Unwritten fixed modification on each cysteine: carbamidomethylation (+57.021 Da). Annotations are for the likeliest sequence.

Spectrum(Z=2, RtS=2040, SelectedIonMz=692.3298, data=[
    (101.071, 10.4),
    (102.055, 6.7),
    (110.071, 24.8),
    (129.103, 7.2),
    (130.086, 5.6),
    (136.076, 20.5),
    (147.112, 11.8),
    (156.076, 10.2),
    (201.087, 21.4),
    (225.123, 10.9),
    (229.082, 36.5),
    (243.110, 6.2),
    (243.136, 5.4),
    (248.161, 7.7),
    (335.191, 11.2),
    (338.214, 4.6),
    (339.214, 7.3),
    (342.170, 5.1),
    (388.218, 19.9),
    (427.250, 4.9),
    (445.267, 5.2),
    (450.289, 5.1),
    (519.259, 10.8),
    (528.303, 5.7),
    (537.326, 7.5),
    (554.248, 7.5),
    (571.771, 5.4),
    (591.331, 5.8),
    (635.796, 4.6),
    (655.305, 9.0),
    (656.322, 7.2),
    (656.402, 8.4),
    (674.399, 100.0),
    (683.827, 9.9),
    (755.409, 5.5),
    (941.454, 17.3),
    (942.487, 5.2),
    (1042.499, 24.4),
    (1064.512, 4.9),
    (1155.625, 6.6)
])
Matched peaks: 229.082 b2; 110.071 immonium H; 1042.499 y10; 201.087 a2; 388.218 y4; 941.454 y9; 147.112 y1; 519.259 y5; 683.827 precursor-NH3++; 656.322 y6; 129.103 y1-H2O; 102.055 immonium E; 130.086 y1-NH3; 342.170 b3
Potential peptides:
1. (ac)-GEITGEVHMPSGK 0.99
PTMs: acetylation on the N-terminus | Molecular formula: C58H94N16O21S | From protein: Filamin-B (FLNB, O75369) | Protein's organism: Homo sapiens | Neutral mass: 1382.645 Da

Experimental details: The sample is from Homo sapiens. The peptides result from digestion with trypsin. The fragments were produced by HCD.